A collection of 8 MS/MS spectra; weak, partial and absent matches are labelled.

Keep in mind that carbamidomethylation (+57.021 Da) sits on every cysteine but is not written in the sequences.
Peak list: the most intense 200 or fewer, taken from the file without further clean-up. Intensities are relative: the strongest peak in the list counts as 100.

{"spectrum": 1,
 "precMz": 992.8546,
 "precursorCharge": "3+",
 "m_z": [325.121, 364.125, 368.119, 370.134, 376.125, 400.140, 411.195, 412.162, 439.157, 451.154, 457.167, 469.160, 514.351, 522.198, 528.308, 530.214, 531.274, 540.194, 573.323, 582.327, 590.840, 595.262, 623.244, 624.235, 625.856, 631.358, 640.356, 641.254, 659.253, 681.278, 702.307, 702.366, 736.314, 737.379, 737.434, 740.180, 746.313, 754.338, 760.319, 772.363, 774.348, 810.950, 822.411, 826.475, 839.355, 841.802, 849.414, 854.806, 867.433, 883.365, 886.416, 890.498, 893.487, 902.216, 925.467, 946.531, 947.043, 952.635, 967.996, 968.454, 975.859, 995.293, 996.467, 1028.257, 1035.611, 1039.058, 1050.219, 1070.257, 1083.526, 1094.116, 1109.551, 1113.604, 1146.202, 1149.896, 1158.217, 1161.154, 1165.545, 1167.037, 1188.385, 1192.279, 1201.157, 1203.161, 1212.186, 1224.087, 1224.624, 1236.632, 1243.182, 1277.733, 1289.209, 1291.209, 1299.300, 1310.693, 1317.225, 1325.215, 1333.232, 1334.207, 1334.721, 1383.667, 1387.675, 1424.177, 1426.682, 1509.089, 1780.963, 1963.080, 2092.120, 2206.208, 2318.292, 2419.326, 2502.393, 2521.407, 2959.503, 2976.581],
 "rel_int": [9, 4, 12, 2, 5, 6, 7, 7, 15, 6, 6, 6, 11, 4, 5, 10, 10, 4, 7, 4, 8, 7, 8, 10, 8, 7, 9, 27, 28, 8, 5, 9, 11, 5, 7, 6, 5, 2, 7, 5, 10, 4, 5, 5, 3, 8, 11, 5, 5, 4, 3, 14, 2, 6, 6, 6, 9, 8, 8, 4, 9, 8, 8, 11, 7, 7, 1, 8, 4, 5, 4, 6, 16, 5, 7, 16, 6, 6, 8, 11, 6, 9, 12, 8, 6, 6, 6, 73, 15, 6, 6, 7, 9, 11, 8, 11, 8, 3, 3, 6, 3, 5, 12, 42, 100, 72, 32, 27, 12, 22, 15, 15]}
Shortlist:
1. D[Dehydrated]GSASGTTLLEALDCILPPTRPTDKPLR, speculative, 15%
2. DGS[Dehydrated]ASGTTLLEALDCILPPTRPTDKPLR, speculative, 10%
3. DGSAS[Dehydrated]GTTLLEALDCILPPTRPTDKPLR, speculative, 10%
Peak assignments, assuming the first: y7 = 826.475; y10++ +PTR = 590.840; y11 +P = 1277.733; y16++ = 946.531; y17 +A = 1963.080; y18 +E = 2092.120; y20 +LL = 2318.292; y21 +T = 2419.326; y23++ +GT = 1289.209; b5 = 400.140; b6 +G = 457.167; b8 +TT = 659.253; b9 +L = 772.363; y10-NH3++ = 582.327; y19-H2O++ = 1094.116; y21-H2O++ = 1201.157; y22-H2O = 2502.393; b6-H2O = 439.157; b7-H2O = 540.194; b8-H2O = 641.254; b9-H2O = 754.338; b10-H2O = 867.433; b11-H2O = 996.467; b24-NH3++ = 1224.087

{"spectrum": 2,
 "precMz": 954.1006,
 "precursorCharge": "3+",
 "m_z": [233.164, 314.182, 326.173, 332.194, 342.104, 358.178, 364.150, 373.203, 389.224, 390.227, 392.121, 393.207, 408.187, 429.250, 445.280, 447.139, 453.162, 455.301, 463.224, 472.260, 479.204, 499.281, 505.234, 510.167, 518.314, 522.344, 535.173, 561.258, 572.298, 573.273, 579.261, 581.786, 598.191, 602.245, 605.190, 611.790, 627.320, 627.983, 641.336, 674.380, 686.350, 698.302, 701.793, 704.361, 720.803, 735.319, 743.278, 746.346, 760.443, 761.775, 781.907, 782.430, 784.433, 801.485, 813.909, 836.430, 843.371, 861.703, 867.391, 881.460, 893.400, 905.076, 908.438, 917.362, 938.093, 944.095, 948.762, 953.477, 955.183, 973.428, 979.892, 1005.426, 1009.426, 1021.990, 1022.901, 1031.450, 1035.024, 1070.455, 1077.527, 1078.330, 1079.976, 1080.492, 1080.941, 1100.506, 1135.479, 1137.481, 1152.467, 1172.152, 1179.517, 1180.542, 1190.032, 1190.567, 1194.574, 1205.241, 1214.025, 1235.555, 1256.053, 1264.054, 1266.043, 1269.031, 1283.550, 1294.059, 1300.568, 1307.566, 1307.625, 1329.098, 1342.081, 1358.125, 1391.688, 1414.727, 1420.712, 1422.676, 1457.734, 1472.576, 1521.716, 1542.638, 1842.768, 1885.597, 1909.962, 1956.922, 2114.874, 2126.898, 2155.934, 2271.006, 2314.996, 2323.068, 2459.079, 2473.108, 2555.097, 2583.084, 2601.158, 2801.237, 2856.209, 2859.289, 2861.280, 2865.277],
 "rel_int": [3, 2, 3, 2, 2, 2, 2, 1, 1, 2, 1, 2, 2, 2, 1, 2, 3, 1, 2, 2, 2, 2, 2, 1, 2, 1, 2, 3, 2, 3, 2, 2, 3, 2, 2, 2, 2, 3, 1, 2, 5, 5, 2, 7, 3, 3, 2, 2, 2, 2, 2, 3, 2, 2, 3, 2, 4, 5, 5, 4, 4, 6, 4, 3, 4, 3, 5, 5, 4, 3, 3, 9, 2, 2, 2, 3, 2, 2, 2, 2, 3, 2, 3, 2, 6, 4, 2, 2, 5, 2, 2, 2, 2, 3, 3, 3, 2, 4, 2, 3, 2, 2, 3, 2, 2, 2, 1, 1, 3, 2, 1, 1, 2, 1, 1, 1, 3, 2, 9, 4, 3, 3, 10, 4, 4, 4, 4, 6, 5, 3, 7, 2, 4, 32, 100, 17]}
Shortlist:
1. FIQDSIFGLCPHM[Oxidation]TEDNKDLIQGK with a calcium ion in place of two protons (+37.947 Da); the site is not settled, speculative, 25%
2. FIQDSIFGLCP[Oxidation]HMTEDNKDLIQGK and a calcium ion in place of two protons (+37.947 Da), position not fixed by the fragments, speculative, 15%
Peak assignments, assuming the first: y3 +QGK = 332.194; y4 +I = 445.280; y7 +KDL = 801.485; y17++ = 1005.426; y22++ = 1300.568; y23+++ +I = 905.076; b3 +FIQ = 389.224; b6 +DSI = 704.361; b8 +FG = 908.438; b22++ = 1329.098; y3-H2O = 314.182; y10-H2O = 1179.517; y18-NH3++ = 1070.455; y22-NH3 = 2583.084; b5-H2O = 573.273; b6-H2O = 686.350; b21-H2O++ = 1256.053; a2 = 233.164

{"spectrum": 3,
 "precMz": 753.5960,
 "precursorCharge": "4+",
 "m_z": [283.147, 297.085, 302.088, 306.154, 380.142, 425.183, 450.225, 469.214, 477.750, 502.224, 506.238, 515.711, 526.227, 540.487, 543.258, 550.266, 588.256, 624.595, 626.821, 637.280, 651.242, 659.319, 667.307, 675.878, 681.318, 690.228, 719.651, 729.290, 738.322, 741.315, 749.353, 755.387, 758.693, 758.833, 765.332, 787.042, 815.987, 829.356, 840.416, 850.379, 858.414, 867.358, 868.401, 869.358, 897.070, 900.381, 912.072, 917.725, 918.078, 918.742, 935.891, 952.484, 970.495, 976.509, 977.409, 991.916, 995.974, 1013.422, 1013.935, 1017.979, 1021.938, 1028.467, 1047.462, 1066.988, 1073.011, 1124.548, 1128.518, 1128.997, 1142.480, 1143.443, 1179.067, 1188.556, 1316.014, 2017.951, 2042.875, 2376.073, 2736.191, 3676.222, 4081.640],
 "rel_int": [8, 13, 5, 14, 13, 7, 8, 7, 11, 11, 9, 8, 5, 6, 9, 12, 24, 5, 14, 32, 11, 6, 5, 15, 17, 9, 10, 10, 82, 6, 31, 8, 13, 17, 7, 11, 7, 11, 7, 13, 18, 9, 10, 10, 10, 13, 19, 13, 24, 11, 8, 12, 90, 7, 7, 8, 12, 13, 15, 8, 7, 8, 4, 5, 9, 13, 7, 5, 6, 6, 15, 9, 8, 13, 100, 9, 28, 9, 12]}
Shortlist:
1. FLSN[Deamidated]GHVTIPGQQDKDMFQETMEAMR, tentative, 45%
2. FLSNGHVTIPGQ[Deamidated]QDKDMFQETMEAMR, speculative, 35%
3. FLSNGHVTIPGQQ[Deamidated]DKDMFQETMEAMR, speculative, 5%
Peak assignments, assuming the first: y2 +MR = 306.154; y4 +EA = 506.238; y5 +M = 637.280; y6 +T = 738.322; y7 +E = 867.358; y9 +FQ = 1142.480; y12++ +KDM = 758.833; y19++ = 1128.518; y22+++ +GHV = 850.379; y24+++ +SN[Deamidated] = 917.725; b9 = 970.495; b12++ +PGQ = 626.821; b19++ = 1073.011; b20+++ +E = 758.693; y7-H2O++ = 425.183; y8-H2O = 977.409; y15-NH3++ = 935.891; b5-H2O = 502.224; b9-H2O = 952.484; b20-NH3++ = 1128.997; b21-H2O++ = 1179.067; p-NH3++++ = 749.353; int PGQQD = 526.227

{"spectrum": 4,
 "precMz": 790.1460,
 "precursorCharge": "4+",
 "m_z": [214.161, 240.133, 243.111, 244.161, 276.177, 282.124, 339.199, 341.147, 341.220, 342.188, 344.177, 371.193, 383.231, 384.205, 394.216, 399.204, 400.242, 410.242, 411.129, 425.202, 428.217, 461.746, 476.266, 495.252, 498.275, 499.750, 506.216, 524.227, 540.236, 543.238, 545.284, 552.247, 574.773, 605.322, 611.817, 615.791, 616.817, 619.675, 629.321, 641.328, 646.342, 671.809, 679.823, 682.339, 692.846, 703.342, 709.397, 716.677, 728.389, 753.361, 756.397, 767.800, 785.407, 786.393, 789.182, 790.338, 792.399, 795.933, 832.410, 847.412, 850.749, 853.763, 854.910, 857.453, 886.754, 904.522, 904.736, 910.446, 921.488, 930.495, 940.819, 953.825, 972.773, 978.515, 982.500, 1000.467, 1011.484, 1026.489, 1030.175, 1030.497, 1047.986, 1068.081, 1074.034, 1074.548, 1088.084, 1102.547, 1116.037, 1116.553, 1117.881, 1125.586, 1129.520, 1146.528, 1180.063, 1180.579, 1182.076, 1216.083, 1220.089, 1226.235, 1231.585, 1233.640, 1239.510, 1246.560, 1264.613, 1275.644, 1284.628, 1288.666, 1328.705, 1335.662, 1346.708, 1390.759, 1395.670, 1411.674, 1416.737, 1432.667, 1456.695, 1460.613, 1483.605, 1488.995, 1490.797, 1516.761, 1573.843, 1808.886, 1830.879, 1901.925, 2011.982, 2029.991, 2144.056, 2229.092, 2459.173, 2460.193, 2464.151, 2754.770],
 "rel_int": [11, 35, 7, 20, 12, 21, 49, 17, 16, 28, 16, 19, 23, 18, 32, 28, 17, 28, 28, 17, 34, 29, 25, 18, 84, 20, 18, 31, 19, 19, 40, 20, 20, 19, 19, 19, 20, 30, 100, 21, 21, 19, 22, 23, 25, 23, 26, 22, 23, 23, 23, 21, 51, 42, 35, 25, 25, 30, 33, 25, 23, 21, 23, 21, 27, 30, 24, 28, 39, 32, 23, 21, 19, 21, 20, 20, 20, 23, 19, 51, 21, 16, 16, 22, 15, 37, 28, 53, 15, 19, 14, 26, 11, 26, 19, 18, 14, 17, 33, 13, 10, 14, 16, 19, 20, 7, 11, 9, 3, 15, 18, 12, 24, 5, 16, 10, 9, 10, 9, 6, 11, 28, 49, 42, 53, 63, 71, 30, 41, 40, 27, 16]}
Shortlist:
1. VNQIGSVTESLQACKLAQSN[Deamidated]GWGVMVSHR, tentative, 55%
2. VNQIGSVTESIQACKLAQSN[Deamidated]GWGVMVSHR, speculative, 25%
Peak assignments, assuming the first: y3 +SHR = 399.204; y4 +V = 498.275; y5 +M = 629.321; y6 +V = 728.389; y7 +G = 785.407; y11++ = 615.791; y12++ +Q = 679.823; y16 = 1830.879; y17 +A = 1901.925; y18 +Q = 2029.991; y21++ +ESL = 1180.063; y23+++ +VT = 853.763; y7-H2O++ = 384.205; y9-NH3 = 1011.484; y13-H2O = 1411.674; y18-H2O = 2011.982; b5-NH3 = 495.252; b9-H2O = 910.446

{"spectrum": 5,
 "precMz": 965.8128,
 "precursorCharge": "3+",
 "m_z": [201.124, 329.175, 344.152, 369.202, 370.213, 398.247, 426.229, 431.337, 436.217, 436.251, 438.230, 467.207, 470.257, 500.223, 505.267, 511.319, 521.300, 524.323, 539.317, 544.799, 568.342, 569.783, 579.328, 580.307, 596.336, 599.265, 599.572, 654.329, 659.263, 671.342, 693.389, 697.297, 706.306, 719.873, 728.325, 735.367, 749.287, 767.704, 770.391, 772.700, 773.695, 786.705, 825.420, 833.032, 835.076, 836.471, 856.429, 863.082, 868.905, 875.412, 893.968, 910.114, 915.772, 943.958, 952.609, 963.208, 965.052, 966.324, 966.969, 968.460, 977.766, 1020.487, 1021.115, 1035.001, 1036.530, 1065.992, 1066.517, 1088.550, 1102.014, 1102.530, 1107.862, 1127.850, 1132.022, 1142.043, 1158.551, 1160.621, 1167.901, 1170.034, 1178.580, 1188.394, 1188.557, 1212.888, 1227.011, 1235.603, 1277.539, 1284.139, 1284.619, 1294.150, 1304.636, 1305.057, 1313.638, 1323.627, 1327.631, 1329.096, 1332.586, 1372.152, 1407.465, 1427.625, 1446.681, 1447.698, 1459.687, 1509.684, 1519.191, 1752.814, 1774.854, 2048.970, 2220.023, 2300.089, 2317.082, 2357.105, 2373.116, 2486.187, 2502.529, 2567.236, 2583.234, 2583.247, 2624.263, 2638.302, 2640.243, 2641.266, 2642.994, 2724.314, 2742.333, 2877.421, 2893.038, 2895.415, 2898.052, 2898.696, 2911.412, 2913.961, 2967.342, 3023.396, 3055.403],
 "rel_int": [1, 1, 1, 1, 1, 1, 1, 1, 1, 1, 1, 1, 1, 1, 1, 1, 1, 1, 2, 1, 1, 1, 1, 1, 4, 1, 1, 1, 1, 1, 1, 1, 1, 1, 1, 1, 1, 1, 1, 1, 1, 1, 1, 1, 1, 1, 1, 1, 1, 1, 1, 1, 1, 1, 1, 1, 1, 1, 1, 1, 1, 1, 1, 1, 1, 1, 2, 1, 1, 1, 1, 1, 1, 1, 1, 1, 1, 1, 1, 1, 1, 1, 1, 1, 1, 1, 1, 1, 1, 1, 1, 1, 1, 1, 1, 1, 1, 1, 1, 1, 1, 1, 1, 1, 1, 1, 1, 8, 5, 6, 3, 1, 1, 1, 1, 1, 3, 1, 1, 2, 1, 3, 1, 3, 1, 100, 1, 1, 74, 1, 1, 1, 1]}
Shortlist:
1. GLTGPIGPP[Oxidation]GPAGAP[Oxidation]GDKGEAGPSGPP[Oxidation]GPTGAR, speculative, 25%
Peak assignments: y7 = 671.342; y9 +GP = 825.420; y12 +GPS = 1066.517; y15 +GEA = 1323.627; y19++ = 868.905; y22++ +AGA = 968.460; y25++ +P[Oxidation]GP = 1102.014; y26 +P = 2300.089; y27 +G = 2357.105; y28++ +I = 1235.603; y29 +P = 2567.236; y30 +G = 2624.263; b5 = 426.229; b6 +I = 539.317; b7 +G = 596.336; b8 +P = 693.389; b22++ = 943.958; y26-NH3++ = 1142.043; a6 = 511.319; a7 = 568.342; p = 2895.415

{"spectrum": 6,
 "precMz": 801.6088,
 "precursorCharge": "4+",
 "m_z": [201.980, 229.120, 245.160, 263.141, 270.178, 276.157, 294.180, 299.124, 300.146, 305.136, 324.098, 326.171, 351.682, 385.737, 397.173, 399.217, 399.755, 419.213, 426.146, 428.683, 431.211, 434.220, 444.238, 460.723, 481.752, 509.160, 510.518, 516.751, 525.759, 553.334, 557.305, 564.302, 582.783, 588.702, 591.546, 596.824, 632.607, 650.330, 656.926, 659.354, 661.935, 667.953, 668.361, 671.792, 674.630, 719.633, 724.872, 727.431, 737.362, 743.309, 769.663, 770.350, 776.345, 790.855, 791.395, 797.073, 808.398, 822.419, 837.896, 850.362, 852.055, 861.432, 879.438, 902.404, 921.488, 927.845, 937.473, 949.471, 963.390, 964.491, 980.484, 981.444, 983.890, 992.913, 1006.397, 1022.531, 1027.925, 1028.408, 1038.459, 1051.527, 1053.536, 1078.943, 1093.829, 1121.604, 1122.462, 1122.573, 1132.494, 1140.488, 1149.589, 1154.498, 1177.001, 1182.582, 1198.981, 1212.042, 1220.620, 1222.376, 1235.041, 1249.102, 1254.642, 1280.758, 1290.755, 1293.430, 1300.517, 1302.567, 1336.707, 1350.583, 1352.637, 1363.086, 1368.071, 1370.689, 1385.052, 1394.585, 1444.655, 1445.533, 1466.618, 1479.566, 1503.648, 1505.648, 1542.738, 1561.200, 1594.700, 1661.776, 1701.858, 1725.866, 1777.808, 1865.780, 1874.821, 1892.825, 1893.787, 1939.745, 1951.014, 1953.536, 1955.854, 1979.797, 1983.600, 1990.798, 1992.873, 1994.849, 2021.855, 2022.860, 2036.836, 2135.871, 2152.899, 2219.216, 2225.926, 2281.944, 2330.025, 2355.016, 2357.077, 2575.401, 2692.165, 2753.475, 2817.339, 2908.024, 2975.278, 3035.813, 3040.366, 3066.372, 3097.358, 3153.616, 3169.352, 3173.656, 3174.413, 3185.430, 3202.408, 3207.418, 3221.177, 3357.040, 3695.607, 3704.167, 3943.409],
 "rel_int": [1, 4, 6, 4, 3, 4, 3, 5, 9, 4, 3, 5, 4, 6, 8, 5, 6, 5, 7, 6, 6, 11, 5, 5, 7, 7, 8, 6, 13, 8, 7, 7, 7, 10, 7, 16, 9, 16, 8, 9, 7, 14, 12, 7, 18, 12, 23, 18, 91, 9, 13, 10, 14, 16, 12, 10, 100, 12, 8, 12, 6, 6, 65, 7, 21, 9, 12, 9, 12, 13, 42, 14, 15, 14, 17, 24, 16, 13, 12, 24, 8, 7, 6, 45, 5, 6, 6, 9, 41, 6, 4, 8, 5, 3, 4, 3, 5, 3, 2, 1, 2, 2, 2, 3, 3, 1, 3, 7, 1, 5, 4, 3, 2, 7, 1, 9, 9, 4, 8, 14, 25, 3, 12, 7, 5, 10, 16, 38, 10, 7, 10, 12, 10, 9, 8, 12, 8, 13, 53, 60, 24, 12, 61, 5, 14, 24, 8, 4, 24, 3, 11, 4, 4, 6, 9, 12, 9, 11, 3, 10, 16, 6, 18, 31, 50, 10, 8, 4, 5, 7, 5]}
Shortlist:
1. DIKEKLCYVALDFENEM[Oxidation]ATAASSSSLEK + a calcium ion in place of two protons (+37.947 Da) (site open), tentative, 40%
Peak assignments: y2 +EK = 276.157; y6 = 650.330; y7 +S = 737.362; y8 +A = 808.398; y9 +A = 879.438; y10 +T = 980.484; y11 +A = 1051.527; y14 +NE[Cation:Ca]M[Oxidation] = 1479.566; y19++ = 1027.925; y26 = 2975.278; b2 +DI = 229.120; b6 = 727.431; b7++ +C = 444.238; b8++ +Y = 525.759; b9 +V = 1149.589; b10 +A = 1220.620; b12++ +LD = 724.872; b17 = 2152.899; y9-H2O = 861.432; y9-H2O++ = 431.211; y18-NH3++ = 983.890; y19-H2O = 2036.836; y24-H2O++ = 1350.583; b17-NH3 = 2135.871; b19-NH3++ = 1154.498

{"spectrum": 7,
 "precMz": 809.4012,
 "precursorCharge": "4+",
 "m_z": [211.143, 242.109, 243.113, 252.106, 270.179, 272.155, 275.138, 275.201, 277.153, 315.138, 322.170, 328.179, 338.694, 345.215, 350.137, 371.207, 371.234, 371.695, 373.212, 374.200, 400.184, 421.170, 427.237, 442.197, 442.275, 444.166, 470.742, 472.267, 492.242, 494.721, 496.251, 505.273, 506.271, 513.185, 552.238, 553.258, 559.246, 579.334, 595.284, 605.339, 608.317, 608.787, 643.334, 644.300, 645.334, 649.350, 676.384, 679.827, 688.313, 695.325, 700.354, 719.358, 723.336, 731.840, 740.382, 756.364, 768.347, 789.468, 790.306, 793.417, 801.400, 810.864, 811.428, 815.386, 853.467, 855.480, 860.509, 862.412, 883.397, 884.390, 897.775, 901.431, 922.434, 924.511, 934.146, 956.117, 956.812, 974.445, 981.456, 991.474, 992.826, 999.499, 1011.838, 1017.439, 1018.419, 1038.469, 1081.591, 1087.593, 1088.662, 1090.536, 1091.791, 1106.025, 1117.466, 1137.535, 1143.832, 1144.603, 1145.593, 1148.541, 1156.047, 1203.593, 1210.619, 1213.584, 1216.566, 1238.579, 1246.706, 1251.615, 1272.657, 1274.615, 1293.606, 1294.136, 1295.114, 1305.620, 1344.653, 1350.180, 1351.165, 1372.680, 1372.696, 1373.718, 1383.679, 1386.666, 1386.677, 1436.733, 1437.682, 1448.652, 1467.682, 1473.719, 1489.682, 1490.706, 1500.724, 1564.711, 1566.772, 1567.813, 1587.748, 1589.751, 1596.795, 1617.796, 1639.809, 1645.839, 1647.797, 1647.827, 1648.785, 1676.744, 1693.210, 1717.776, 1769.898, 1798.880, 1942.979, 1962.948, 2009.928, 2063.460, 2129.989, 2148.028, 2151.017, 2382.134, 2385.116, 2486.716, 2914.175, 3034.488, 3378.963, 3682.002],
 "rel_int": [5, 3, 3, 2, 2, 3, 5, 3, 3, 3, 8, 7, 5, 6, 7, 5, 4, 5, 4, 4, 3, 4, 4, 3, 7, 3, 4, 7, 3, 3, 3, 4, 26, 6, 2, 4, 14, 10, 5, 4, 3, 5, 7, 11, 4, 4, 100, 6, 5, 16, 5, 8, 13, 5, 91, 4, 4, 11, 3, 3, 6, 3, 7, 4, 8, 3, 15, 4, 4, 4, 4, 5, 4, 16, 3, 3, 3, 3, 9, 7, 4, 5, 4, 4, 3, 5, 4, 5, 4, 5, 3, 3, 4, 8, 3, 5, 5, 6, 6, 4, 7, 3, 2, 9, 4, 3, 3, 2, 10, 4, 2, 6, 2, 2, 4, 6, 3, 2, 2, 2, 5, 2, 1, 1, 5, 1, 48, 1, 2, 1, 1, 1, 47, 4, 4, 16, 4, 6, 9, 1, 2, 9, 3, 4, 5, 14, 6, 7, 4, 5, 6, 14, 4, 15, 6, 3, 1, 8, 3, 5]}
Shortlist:
1. TTGIVLDSGDGVTHNVPIYEGYALPHAIM[Oxidation]R with a sodium ion in place of a proton (+21.982 Da); the site is not settled, good, 90%
Peak assignments: y4 = 506.271; y5 +H = 643.334; y5++ = 322.170; y6 +P = 740.382; y7 +L = 853.467; y7++ = 427.237; y8 +A = 924.511; y9 +Y = 1087.593; y10 +G = 1144.603; y22++ = 1213.584; b4 = 373.212; b5 +V = 472.267; b10 = 981.456; b11 +G = 1038.469; b12 +V = 1137.535; b13 +T = 1238.579; b14++ +H = 688.313; b15 +N = 1489.682; b18 +VPI = 1798.880; b21 +YEG = 2148.028; b22++ +Y = 1156.047; b23 +A = 2382.134; y4-CH4SO = 442.275; y5-CH4SO = 579.334; y6-CH4SO = 676.384; y7-CH4SO = 789.468; y8-CH4SO = 860.509; y12-CH4SO = 1372.696; y19-NH3++ = 1090.536; b3-H2O = 242.109; b21-H2O = 2129.989; a4 = 345.215; p++ = 1617.796; int GIV = 270.179; int YEG = 350.137; int EGYA = 421.170; int PIYEGY = 723.336

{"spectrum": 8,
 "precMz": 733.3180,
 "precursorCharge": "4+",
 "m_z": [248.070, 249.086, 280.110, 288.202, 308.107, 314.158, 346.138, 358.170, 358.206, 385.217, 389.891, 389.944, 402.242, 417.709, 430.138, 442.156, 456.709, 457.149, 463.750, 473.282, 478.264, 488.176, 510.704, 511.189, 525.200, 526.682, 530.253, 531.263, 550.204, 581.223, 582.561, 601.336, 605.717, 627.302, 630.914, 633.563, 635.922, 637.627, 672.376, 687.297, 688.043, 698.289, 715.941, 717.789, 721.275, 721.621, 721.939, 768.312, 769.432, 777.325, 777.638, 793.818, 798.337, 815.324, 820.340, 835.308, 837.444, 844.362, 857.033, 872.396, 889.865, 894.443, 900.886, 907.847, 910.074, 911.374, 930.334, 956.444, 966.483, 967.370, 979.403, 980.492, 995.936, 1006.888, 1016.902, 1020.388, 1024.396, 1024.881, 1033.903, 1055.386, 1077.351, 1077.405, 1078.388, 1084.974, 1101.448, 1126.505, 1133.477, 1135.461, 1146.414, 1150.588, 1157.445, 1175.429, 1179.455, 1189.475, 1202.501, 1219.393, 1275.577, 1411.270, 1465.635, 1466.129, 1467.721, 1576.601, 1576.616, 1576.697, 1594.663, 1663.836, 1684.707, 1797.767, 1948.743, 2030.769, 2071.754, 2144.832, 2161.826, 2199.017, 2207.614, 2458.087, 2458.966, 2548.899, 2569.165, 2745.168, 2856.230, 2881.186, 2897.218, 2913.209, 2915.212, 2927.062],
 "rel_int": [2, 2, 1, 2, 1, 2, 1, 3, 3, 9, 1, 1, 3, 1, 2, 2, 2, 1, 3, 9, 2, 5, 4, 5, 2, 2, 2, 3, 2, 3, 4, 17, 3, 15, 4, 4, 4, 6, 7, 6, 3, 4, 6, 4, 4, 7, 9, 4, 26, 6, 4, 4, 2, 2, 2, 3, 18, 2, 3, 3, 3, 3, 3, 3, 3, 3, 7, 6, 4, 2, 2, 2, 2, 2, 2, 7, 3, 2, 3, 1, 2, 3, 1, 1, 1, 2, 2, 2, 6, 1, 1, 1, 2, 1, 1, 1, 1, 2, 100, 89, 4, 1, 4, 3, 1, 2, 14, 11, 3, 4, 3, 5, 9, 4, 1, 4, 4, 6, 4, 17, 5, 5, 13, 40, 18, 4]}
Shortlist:
1. GQCEKCQEILSVDCSTNNPAQANLR with a calcium ion in place of two protons (+37.947 Da) (unlocalised), good, 90%
Peak assignments: y2 +LR = 288.202; y3 +N = 402.242; y4 +A = 473.282; y5 +Q = 601.336; y6 +A = 672.376; y7 +P = 769.432; y7++ = 385.217; y15 = 1684.707; y16 +L = 1797.767; y23 = 2745.168; b8 = 1020.388; b8++ = 510.704; b9 +I = 1133.477; b16++ = 967.370; b17++ +N = 1024.396; b18 +N = 2161.826; y9-NH3 = 980.492; y24-NH3 = 2856.230; b4-H2O = 457.149; b15-H2O++ = 907.847; b17-NH3 = 2030.769; b18-NH3 = 2144.832; p++ = 1465.635; p++ isotope = 1466.129

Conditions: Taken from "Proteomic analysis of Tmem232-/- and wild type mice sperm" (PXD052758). The analysed material came from Mus musculus. Proteolysis was carried out with trypsin. Data were collected on timsTOF Pro. Processing: isotope clusters collapsed and converted to charge 1; other peaks left as measured.